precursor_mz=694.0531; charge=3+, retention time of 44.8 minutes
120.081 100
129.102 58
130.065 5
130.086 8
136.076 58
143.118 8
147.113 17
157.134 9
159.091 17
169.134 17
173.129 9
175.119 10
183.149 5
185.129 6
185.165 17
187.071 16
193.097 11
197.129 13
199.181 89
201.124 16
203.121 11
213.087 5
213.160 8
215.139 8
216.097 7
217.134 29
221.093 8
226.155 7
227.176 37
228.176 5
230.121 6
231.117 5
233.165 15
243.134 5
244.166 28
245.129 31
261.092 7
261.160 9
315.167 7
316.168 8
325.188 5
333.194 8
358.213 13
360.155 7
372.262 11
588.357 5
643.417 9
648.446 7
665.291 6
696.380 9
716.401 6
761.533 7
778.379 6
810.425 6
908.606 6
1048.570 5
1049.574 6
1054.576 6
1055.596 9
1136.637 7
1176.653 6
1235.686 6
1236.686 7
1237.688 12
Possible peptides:
* LLFDPFLTFNTQATVKPK: very likely
Calculated monoisotopic mass: 2079.1405 Da | Observed mass: 2079.137 Da | Stretches of unproven order: F3-Q12, A13-V15
Peak labels:
ion	m/z
y1	147.113
y2	244.166
y3	372.262
y6	643.417
b2	227.176
y1-H2O	129.102
y1-NH3	130.086
y2-H2O	226.155
a2	199.181
int. PFL	358.213
int. FDP	360.155
imm. F	120.081

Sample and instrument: The protein sample was treated with trypsin for digestion. Instrument: Q Exactive HF (fragmentation by HCD).